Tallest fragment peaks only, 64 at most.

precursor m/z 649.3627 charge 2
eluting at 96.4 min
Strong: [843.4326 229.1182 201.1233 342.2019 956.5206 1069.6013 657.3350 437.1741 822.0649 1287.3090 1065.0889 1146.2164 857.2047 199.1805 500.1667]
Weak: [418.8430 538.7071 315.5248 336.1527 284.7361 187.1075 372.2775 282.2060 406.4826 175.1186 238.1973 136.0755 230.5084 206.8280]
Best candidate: DILISVTSFFR
Reliability: 99%
Alternative assignments: none in contention
Modified residues: none
Calculated monoisotopic mass: 1296.7078 Da
Precursor mass error: +2.4 ppm
Bonds covered: 5 of 10
Protein: PAS domain S-box protein (THSYN_02150, A0A2K8U2V8)
Organism: Candidatus Thiodictyon
Observed mass: 1296.711 Da
Order taken from the database: D1-I2, S5-V6, T7-F10
Interpreted peaks:
m/z 175.12: y1
m/z 657.34: y5
m/z 843.43: y7
m/z 956.52: y8
m/z 1069.60: y9
m/z 229.12: b2
m/z 342.20: b3
m/z 201.12: a2
m/z 187.11: internal-SV
m/z 336.15: internal-TSF

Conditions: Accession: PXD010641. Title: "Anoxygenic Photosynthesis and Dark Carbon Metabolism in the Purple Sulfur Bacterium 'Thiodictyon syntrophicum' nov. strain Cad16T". Origin (species): Candidatus Thiodictyon syntrophicum str. Cad16. Experimental condition: strain: Cad16T; genome: GCA_002813775.1; material: cells from in situ dialysis bag culture; medium: autotrophic Pfennig's medium II; setting: Lake Cadagno chemocline, in situ. enzyme=trypsin. Data were collected with HCD fragmentation on Q Exactive.